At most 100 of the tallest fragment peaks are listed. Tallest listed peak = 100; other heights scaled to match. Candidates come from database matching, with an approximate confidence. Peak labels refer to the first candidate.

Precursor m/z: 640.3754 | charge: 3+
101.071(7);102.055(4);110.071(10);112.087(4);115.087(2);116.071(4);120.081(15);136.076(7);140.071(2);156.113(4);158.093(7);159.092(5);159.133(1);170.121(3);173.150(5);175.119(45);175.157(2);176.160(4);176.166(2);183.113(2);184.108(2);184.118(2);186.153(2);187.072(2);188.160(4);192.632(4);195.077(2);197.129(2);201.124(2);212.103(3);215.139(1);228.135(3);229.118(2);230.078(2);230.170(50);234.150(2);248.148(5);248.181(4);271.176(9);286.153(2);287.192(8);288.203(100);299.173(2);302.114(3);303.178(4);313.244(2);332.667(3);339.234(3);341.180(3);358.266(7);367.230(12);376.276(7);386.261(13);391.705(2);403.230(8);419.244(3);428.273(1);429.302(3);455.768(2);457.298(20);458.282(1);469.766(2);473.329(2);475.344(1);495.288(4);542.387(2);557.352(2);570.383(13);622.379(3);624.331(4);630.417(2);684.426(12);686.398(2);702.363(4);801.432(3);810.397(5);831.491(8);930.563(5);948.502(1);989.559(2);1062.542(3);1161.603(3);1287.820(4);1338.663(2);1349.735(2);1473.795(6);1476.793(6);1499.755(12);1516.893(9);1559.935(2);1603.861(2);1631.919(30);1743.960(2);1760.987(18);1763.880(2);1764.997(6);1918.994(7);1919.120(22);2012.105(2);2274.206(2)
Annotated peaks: 175.12 [y1 +R] | 288.20 [y2 +I] | 403.23 [y3 +D] | 989.56 [y6 +K[TMT6plex]ND] | 495.29 [y6^2+] | 1349.74 [y9 +NFV] | 287.19 [b1 +[TMT6plex]-G] | 386.26 [b2 +V] | 457.30 [b3 +A] | 570.38 [b4 +I] | 684.43 [b5 +N] | 831.49 [b6 +F] | 930.56 [b7 +V] | 1287.82 [b8 +K[TMT6plex]] | 1516.89 [b10 +ND] | 1631.92 [b11 +D] | 158.09 [y1-NH3] | 271.18 [y2-NH3] | 358.27 [a2] | 429.30 [a3] | 542.39 [a4] | 1919.12 [precursor] | 201.12 [DI-CO internal] | 228.14 [IN internal] | 229.12 [DI internal] | 230.08 [ND internal] | 299.17 [AIN internal] | 702.36 [K[TMT6plex]NDD internal] | 112.09 [imm R-NH3] | 120.08 [imm F] | 230.17 [cleaved tag]
Proposed peptide: [TMT6plex]-GVAINFVK[TMT6plex]NDDIR - 99%
Mods: a TMT 6/10/11-plex tag on the N-terminus and a TMT 6/10/11-plex tag on K8
Formula: C80[13C]8H145N21[15N]2O24
Monoisotopic mass: 1918.1042 Da
Matched intensity: 62%
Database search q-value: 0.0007
Taxon: Homo sapiens

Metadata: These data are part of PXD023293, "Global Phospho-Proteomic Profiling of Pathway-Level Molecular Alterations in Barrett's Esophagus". Material from Homo sapiens was analysed. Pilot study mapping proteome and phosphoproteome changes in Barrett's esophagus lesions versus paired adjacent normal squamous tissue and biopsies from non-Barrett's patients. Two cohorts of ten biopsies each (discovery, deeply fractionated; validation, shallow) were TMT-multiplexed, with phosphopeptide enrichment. The digestion used trypsin. The mass spectrometer used for acquisition was Q Exactive HF-X. Peaks come from MaxQuant's processed lists, in which most multiply charged fragments are given as 1+.